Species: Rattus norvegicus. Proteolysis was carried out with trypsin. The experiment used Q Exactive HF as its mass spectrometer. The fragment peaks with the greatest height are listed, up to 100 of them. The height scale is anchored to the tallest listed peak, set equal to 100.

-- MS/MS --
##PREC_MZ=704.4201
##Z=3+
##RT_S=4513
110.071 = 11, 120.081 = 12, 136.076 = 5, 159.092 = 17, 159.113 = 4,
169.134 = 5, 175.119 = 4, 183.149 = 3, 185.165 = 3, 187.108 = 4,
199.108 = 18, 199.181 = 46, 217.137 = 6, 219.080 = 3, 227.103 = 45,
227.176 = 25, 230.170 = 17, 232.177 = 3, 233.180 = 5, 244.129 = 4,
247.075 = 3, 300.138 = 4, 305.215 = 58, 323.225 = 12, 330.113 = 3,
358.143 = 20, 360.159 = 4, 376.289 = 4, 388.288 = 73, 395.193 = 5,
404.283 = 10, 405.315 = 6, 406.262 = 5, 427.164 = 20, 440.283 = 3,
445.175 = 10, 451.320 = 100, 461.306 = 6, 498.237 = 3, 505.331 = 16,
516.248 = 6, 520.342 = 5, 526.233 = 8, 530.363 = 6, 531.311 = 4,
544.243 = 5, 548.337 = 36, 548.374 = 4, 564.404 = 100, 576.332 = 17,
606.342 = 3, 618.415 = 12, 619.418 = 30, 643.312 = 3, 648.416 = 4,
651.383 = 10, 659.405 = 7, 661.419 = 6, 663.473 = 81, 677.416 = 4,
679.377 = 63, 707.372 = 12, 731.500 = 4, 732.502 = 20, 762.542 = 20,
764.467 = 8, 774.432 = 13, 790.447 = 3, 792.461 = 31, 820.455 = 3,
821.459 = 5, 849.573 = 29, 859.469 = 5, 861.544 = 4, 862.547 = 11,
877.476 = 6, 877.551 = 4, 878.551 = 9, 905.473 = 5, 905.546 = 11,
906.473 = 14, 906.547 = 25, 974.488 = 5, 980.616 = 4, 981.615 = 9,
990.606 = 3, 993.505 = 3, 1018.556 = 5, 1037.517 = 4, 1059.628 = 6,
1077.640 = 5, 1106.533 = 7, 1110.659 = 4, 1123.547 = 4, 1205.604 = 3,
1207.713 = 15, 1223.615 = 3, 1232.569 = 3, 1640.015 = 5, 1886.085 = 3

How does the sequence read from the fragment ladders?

The precursor at m/z 704.4201, charge 3+, has a neutral mass of 2110.238 Da.

Take water plus a proton (19.018) as the start and read the y series from the C-terminus:
y1 451.320: +432.302 = K(+304.21)
y2 564.404: +113.084 = L/I
y3 663.473: +99.069 = V
y4 762.542: +99.069 = V
y5 849.573: +87.031 = S
y6 980.616: +131.043 = M
Last y ion to MH+: 1130.63 = an unresolved gap

In the b series, reading runs from the N-terminus and begins at a proton (1.007):
b2 227.176: +226.169 = tentatively L/I + L/I
b 905.546: +678.370 = an unresolved gap

From b 905.546, y 980.616 and the neutral mass: 226.09 = a gap consistent with E + P

Reading, N- to C-terminus: <gap 226.169><gap 678.370><gap 226.09>MSVVLK[+304.2071] (unresolved stretches are given as masses). Read L as L or I.

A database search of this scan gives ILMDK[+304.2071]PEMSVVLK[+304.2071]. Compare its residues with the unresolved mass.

226.169 = IL (calculated 226.168)
678.370 = MDK[+304.2071] (calculated 678.370)
226.09 = PE (calculated 226.095)
Calculated mass 2110.239 Da; observed 2110.238 Da.

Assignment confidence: 99%
Annotated peaks: y1 +K[+304.2071] 451.32; y2 +L 564.40; y3 +V 663.47; y4 +V 762.54; y5 +S 849.57; y6 +M 980.62; b2 +IL 227.18; b5 +MDK[+304.2071] 905.55; b11++ 774.43; a2 199.18; a5 877.55; internal PEM 358.14; internal LMD 360.16; internal PEMS 445.18; internal PEMSV 544.24; internal PEMSVV 643.31; internal K[+304.2071]PE 659.41; internal MDK[+304.2071] 679.38; internal K[+304.2071]PEM 790.45; internal LMDK[+304.2071] 792.46; whole tag 305.22